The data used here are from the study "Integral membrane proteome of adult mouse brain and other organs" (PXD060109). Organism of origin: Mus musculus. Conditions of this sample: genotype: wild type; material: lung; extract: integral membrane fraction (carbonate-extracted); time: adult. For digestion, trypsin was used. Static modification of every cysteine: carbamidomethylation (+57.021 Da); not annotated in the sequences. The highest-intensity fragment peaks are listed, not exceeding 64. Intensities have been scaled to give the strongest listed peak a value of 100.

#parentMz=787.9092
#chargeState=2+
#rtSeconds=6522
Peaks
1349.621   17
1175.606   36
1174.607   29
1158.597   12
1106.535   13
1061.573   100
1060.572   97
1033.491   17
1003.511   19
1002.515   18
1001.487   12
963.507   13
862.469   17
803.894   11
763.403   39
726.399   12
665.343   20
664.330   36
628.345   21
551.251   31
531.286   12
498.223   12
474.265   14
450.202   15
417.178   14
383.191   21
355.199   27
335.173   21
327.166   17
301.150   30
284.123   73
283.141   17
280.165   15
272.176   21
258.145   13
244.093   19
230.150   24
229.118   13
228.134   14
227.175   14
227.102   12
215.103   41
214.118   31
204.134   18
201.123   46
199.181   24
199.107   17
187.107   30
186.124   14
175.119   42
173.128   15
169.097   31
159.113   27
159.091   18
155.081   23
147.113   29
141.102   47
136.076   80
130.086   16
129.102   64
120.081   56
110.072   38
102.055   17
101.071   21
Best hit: VN[+0.9840]SVNPTVVLTDMGK
Assignment confidence: 45%
Other candidates: VNSVN[+0.9840]PTVVLTDMGK (prob. 45%)
Localization is not certain.
From protein: Carbonyl reductase [NADPH] 2 (Cbr2, P08074); Location: 174-188; Taxon: Mus musculus
Explained peaks for the leading candidate: 1061.573 = y10 13C; 1060.572 = y10; 284.123 = b3-H2O; 129.102 = y1-H2O; 215.103 = b2; 763.403 = y7; 664.330 = y6; 1175.606 = y11 13C; 551.251 = y5; 301.150 = int. SVN; 187.107 = a2; 147.113 = y1; 1174.607 = y11; 383.191 = b4-H2O; 628.345 = y12-H2O++; 335.173 = y3; 204.134 = y2; 862.469 = y8; 283.141 = int. SVN-H2O; 130.086 = y1-NH3; 450.202 = y4; 186.124 = y2-H2O; 963.507 = y9; 498.223 = b5-NH3